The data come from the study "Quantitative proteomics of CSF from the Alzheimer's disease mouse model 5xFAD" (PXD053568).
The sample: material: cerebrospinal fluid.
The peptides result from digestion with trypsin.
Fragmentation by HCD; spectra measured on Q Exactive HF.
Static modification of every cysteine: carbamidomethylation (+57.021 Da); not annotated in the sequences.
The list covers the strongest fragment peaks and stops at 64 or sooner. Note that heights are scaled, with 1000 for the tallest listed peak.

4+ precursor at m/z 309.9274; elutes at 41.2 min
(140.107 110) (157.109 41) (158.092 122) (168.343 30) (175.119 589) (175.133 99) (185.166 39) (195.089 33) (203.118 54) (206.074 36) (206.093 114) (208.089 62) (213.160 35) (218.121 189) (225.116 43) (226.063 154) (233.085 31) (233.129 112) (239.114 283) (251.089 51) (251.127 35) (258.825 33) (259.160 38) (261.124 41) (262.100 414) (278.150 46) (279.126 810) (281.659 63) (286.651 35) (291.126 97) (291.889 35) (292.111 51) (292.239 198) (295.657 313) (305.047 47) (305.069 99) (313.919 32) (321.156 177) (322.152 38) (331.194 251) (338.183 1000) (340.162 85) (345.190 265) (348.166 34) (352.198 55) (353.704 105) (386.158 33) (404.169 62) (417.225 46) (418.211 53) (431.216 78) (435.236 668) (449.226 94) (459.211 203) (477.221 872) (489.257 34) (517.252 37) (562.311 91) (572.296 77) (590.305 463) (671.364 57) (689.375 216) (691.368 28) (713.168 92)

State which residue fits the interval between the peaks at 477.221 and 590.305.
They sit 113.084 apart, and that matches leucine or isoleucine (L/I) (residue mass 113.084).

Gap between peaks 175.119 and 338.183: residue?
The residue matching the gap of 163.064 is tyrosine (Y), residue mass 163.063.

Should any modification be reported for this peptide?
None to report.

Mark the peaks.
157.109,y1-H2O
158.092,y1-NH3
175.119,y1
185.166,internal IV-CO
213.160,internal IV
218.121,y3++
233.129,internal PY-CO
239.114,b2
261.124,internal PY
286.651,b5-H2O++
295.657,b5++
321.156,y2-NH3
322.152,b3-H2O
338.183,y2
340.162,b3
345.190,b6++
352.198,internal THI
417.225,y3-H2O
418.211,y3-NH3
435.236,y3
449.226,a4
459.211,b4-H2O
477.221,b4
489.257,internal HTHI
562.311,a5
572.296,b5-H2O
590.305,b5
671.364,b6-H2O
689.375,b6

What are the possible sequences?
1. THTHIVIPYR | 99%

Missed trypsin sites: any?
No, none.

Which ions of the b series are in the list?
b2, b3, b4, b5 and b6.

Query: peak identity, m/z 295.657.
The peak at m/z 295.657 comes from b5++, that is, the first 5 residues (THTHI), charge 2+.

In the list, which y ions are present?
y1, y2 and y3.